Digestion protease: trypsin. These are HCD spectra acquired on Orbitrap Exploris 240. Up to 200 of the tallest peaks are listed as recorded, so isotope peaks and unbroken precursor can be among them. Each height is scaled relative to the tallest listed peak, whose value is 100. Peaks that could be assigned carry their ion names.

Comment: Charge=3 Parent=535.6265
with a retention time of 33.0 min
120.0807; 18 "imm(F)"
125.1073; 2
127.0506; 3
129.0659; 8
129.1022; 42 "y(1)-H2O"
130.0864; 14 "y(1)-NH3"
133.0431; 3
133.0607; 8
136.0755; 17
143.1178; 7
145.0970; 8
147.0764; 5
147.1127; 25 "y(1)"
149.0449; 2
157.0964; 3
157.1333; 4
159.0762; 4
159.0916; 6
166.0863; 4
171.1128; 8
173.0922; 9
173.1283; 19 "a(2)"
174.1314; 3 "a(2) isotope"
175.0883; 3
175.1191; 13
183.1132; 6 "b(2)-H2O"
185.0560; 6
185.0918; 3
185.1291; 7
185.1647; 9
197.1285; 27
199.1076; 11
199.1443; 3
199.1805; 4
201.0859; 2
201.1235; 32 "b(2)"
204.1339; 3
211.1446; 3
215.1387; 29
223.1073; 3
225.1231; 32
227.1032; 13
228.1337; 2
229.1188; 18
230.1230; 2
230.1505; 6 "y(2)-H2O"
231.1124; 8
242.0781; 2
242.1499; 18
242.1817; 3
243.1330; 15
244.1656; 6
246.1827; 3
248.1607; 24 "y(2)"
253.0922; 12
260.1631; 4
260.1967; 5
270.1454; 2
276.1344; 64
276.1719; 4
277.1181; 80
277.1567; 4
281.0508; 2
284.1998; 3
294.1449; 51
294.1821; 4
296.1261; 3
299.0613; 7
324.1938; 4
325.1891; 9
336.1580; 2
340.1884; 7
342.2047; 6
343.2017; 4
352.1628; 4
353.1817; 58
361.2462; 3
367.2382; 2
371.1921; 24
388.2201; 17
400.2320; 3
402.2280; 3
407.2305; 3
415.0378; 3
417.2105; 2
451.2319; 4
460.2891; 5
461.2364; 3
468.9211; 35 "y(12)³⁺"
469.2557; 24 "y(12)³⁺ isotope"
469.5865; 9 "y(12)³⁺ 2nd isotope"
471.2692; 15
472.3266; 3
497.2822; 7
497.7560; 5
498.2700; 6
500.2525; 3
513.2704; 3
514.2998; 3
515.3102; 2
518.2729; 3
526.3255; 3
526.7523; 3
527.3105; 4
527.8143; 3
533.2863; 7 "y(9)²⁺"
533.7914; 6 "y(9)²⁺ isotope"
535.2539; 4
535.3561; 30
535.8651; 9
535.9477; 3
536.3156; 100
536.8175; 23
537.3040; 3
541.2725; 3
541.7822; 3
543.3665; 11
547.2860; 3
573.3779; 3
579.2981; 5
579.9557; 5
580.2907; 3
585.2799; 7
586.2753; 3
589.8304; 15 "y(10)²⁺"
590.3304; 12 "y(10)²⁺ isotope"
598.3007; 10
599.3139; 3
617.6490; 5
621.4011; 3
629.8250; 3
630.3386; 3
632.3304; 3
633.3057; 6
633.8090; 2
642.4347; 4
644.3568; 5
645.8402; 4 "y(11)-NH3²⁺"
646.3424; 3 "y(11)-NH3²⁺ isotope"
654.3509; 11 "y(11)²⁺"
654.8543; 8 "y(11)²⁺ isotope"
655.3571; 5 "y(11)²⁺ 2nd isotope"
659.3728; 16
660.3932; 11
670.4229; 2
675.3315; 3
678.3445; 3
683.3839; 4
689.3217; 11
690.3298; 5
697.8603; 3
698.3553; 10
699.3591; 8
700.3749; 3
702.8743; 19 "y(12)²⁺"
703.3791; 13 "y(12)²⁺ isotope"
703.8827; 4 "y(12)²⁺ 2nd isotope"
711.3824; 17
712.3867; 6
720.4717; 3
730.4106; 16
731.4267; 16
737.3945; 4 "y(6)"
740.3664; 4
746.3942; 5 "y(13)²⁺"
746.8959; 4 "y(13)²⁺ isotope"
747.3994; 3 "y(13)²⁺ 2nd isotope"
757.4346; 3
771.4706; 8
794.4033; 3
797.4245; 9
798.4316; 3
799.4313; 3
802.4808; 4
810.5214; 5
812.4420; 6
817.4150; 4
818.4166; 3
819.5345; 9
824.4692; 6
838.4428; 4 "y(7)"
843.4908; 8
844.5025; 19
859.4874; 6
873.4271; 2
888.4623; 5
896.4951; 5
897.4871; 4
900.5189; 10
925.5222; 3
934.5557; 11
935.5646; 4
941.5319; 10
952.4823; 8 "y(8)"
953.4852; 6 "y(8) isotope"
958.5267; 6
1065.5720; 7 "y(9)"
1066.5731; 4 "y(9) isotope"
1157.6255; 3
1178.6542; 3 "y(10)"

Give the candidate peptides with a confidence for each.
1) LSPELLNTGRFETK, 0.99
Another precursor seems to contribute: HDVVFLITK, charge 2, m/z 536.31; its peaks: 253.0922 = b(2); 352.1628 = b(3); 361.2462 = y(3); 451.2319 = b(4); 598.3007 = b(5); 621.4011 = y(5); 711.3824 = b(6); 819.5345 = y(7); 824.4692 = b(7); 934.5557 = y(8)